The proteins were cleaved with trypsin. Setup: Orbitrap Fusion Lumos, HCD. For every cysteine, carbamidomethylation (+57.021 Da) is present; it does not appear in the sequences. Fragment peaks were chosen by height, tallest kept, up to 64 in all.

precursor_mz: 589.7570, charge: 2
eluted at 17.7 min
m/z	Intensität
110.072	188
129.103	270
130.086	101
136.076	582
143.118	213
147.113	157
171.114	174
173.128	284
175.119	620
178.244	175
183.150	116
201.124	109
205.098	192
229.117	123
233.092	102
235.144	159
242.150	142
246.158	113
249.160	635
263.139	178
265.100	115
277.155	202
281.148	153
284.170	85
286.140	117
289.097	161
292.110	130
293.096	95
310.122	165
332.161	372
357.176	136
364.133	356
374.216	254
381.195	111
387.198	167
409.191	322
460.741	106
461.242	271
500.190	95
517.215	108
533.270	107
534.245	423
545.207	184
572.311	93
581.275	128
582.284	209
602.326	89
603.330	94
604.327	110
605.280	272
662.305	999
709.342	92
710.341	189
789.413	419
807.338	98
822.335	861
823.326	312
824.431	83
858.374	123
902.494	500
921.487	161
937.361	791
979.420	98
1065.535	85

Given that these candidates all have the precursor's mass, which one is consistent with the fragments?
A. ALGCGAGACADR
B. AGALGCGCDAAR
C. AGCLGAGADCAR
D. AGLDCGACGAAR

Best fit: D
Ion types: b and y; matched: 3 for A, 3 for B, 3 for C and 10 for D.

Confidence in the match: almost certain, 99%
Identified fragments:
y1: 175.119
y2: 246.158
y4: 374.216
y5: 534.245
y6: 605.280
y7: 662.305
y8: 822.335
y9: 937.361
b3: 242.150
b4: 357.176
int. GLD: 286.140
int. CGA: 289.097